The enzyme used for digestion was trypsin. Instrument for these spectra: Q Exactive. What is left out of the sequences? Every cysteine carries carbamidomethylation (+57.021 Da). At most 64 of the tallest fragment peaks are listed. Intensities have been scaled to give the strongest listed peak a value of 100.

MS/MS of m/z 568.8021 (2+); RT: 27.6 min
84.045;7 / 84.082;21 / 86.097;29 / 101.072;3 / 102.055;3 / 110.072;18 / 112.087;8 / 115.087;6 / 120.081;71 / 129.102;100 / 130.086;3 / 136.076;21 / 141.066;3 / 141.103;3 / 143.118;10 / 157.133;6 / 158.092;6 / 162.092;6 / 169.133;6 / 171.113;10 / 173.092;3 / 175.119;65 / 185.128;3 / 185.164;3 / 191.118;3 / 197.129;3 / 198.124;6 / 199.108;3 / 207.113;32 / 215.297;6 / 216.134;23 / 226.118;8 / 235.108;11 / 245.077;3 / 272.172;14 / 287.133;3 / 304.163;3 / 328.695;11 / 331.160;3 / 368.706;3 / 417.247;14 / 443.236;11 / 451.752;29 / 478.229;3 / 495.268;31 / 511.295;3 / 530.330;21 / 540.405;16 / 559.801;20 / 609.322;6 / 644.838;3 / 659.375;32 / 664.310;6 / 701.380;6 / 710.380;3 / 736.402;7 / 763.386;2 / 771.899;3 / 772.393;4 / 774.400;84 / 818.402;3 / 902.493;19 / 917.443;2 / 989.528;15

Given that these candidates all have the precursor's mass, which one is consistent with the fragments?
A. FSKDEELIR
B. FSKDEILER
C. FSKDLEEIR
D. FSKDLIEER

Option B: FSKDEILER. Number of matched b and y ions: 10 for A, 12 for B, 10 for C and 10 for D.

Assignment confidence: 99%
What each peak is:
ion	m/z
y1	175.119
y2	304.163
y3	417.247
y4	530.330
y5	659.375
y6	774.400
y7	902.493
y7++	451.752
y8	989.528
y8++	495.268
b2	235.108
b4	478.229
y1-NH3	158.092
y2-NH3	287.133
y7-NH3++	443.236
a2	207.113
parent-H2O++	559.801
int(SK-H2O)	198.124
int(SK)	216.134
int(DE)	245.077
int(SKD)	331.160
Imm-E-H2O	84.045
Imm-K-NH3	84.082
Imm-L/I	86.097
Imm-E	102.055
Imm-R-NH3	112.087
Imm-F	120.081